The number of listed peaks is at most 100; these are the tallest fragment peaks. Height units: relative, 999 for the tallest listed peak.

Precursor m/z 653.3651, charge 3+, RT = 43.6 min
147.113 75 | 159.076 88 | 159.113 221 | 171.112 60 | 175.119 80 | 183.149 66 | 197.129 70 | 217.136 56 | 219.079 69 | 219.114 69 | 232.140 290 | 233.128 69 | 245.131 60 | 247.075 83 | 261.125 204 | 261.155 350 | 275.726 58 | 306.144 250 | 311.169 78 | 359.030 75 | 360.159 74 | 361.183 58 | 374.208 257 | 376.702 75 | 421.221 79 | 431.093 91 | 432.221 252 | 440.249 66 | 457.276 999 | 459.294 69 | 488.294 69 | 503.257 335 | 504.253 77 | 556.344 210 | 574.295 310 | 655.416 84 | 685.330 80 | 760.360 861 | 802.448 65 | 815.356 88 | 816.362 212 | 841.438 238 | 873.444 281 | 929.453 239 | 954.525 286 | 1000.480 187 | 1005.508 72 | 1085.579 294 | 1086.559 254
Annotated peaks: y1+ 147.11, y2+ 261.16, int PVN 311.17, int PYL 374.21, y4-NH3+ 440.25, y4+ 457.28, y5+ 556.34, y6+ 655.42, y7+ 802.45, b9-NH3+ 954.53
Rank 1: KVPYLLAADNAM[Oxidation]VVPVNK
How sure: 90%
PTMs: oxidation on M12 | Molecular formula: C89H148N22O25S | Theoretical neutral mass: 1957.0707 Da | Precursor error: +1.4 ppm | Backbone bonds with an ion: 6 of 17 | Order not fixed by the main ion series: K1-A11, P15-V16

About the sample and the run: Biological source: Caulobacter vibrioides. Recorded for this sample: strain: NA1000 derivative; material: cells; extract: anti-FLAG co-immunoprecipitation after formaldehyde crosslinking. The digestion used trypsin. Instrument: Q Exactive Plus (fragmentation by HCD).